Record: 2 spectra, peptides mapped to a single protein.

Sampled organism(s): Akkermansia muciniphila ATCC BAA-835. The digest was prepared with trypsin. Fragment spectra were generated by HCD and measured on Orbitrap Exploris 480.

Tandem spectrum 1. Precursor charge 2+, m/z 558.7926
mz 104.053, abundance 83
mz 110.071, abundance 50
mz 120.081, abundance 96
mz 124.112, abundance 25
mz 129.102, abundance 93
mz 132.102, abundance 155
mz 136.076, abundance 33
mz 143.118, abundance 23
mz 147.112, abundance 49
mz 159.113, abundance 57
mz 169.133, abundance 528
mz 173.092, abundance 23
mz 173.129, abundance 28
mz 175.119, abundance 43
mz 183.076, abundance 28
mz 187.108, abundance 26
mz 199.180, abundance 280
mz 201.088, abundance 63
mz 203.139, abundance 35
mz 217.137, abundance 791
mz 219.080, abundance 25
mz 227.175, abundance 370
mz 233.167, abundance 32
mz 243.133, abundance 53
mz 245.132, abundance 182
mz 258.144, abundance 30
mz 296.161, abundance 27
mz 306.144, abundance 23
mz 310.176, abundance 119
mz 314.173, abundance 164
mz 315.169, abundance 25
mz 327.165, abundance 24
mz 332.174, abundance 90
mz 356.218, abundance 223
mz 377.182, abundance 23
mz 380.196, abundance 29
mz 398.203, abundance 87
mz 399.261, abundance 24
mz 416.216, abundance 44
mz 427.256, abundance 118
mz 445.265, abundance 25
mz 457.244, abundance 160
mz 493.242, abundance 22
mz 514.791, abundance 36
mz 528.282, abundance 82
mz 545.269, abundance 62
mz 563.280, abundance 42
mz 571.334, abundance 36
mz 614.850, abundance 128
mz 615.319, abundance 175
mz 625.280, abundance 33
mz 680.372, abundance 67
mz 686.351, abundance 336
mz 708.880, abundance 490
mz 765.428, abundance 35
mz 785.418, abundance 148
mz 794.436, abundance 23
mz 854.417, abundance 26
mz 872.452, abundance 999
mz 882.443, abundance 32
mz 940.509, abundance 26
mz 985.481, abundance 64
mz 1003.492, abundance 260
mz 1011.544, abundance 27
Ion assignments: y1 (147.112) | y2 (310.176) | y3 (457.244) | y4 (528.282) | y5 (615.319) | y6 (686.351) | y7 (785.418) | y8 (872.452) | y9 (1003.492) | b2 (245.132) | y1-H2O (129.102) | y9-H2O (985.481) | y9-H2O(2+) (493.242) | a2 (217.137) | internal SV-CO (159.113) | internal SV (187.108) | internal MS (219.080) | internal SVA (258.144) | internal SAF (306.144) | internal ASAF (377.182) | M immonium (104.053) | F immonium (120.081) | Y immonium (136.076)
First choice: IMSVASAFYK (99%)

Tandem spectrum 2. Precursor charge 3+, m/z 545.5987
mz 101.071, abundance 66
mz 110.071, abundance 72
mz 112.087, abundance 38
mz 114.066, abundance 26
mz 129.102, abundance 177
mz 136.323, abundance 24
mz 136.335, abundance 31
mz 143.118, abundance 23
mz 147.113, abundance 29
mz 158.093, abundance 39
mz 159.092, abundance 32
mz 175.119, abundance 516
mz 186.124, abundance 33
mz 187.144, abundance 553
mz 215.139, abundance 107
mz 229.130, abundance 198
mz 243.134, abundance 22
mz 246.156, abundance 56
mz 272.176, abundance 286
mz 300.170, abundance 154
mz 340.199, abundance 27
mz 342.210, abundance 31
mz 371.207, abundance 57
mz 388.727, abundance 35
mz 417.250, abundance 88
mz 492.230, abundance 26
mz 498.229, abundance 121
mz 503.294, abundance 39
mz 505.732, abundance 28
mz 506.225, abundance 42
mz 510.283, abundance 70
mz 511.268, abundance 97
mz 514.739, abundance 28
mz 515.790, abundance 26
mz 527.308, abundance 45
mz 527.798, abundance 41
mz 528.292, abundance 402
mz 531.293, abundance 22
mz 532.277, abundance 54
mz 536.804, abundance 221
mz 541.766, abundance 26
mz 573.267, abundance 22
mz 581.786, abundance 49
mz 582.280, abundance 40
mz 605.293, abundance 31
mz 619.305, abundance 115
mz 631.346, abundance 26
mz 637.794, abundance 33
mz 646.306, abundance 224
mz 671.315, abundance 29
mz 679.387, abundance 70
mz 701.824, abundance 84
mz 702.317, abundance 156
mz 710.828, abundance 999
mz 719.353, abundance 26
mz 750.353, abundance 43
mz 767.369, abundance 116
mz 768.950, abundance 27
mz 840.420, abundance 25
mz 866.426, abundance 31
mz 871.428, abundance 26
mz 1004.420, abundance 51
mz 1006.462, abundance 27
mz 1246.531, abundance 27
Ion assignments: y1 (175.119) | y3 (417.250) | y4 (532.277) | y5 (619.305) | y6 (750.353) | y8 (1006.462) | y9(2+) (581.786) | y10(2+) (646.306) | y11(2+) (710.828) | y12(2+) (767.369) | b2 (215.139) | y1-NH3 (158.093) | y9-NH3(2+) (573.267) | y10-NH3(2+) (637.794) | y11-H2O(2+) (701.824) | y11-NH3(2+) (702.317) | a2 (187.144) | internal LE (243.134) | Q immonium (101.071) | R-NH3 immonium (112.087)
First choice: TLEERQQMSDLER (99%)

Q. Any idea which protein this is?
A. Threonine--tRNA ligase (thrS, B2UMJ4).

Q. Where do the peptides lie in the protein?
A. TLEERQQMSDLER (9-21), IMSVASAFYK (158-167).

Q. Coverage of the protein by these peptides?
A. 23 of 630 residues (4%).